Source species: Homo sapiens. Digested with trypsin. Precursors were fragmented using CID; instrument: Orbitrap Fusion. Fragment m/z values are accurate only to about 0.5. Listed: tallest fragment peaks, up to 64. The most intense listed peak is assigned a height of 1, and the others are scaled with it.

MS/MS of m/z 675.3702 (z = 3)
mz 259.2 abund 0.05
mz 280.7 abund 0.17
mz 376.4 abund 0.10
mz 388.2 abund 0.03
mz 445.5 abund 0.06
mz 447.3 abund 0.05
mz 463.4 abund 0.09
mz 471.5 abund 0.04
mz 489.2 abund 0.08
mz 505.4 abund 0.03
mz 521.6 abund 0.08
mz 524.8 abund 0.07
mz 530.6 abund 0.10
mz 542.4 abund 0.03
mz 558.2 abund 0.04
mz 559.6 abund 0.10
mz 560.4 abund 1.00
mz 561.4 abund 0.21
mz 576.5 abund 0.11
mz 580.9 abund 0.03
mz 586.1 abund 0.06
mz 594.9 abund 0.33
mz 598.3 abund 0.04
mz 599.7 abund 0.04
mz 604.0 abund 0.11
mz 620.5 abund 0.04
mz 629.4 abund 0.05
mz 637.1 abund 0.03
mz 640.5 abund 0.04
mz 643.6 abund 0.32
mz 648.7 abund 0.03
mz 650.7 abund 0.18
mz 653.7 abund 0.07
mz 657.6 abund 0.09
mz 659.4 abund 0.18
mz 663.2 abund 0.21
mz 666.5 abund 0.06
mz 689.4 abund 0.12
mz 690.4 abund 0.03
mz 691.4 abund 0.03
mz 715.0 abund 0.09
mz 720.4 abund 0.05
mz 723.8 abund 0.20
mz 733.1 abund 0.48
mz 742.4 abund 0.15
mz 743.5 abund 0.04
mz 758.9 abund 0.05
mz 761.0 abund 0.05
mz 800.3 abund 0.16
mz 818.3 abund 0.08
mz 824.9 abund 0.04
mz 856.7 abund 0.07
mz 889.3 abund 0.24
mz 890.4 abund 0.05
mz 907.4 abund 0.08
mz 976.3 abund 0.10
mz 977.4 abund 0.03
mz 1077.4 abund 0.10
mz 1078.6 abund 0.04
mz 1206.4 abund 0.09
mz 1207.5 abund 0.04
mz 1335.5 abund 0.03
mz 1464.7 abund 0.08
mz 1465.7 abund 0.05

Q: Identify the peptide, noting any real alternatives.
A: [+229.1629]-LQGTLFSTEEEPSK[+229.1629]
ID confidence: high

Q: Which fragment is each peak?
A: 560.4 [y3], 733.1 [b11++], 594.9 [b9-H2O++], 889.3 [b6], 561.4 [y3 iso1], 723.8 [b11-H2O++], 659.4 [b10-H2O++], 280.7 [y3++], 800.3 [y5-H2O], 742.4 [b5], 689.4 [y4], 604.0 [b9++], 976.3 [b7], 1077.4 [b8], 530.6 [b8-H2O++], 376.4 [y1], 1206.4 [b9], 463.4 [y2], 818.3 [y5], 1464.7 [b11], 524.8 [y7++], 629.4 [b4], 890.4 [b6 iso1], 1465.7 [b11 iso1], 824.9 [b13++], 743.5 [b5 iso1], 1207.5 [b9 iso1], 977.4 [b7 iso1], 542.4 [y3-H2O], 1335.5 [b10], 690.4 [y4 iso1]

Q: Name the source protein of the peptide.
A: Carbonic anhydrase 14 (CA14, Q9ULX7), residues 244 to 257.

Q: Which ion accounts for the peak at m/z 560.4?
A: The m/z 560.4 peak is y3, meaning the last 3 residues (PSK), charge 1+.